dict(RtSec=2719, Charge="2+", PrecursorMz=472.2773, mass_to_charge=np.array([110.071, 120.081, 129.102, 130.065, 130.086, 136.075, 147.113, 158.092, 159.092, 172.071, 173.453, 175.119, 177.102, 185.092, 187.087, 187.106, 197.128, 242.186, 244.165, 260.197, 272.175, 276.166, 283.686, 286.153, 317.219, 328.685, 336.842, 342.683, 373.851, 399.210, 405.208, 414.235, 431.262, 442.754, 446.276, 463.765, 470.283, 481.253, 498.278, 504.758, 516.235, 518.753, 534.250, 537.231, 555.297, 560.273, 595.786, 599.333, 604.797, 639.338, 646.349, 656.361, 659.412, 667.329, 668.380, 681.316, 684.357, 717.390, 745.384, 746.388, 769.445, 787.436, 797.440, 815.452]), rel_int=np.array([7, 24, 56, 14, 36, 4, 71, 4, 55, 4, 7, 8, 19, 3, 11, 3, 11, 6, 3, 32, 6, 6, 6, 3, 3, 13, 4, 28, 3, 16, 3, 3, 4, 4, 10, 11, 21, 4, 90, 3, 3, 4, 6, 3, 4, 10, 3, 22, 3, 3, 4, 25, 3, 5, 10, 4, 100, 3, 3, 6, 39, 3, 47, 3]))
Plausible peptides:
1) RGGQVWIK 0.98
Formula: C43H70N14O10; Source protein: Large ribosomal subunit protein uL16 (rplP, C0CVH9); Taxon: [Clostridium] asparagiforme; Measured neutral mass: 942.540 Da
Peak annotations:
* 147.113 = y_1
* 260.197 = y_2
* 446.276 = y_3
* 399.210 = b_4
* 498.278 = b_5
* 684.357 = b_6
* 342.683 = b_6++
* 797.440 = b_7
* 129.102 = y_1-H2O
* 130.086 = y_1-NH3
* 242.186 = y_2-H2O
* 481.253 = b_5-NH3
* 667.329 = b_6-NH3
* 470.283 = a_5
* 656.361 = a_6
* 769.445 = a_7
* 463.765 = p-NH3++
* 286.153 = int VW
* 159.092 = immonium W

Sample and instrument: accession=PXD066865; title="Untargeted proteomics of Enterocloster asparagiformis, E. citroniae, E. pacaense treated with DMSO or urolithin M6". Experimental condition: material: cell lysate; treatment: vehicle (DMSO); time: 4 h. The protease used was trypsin. Mass spectrometer: Orbitrap Fusion.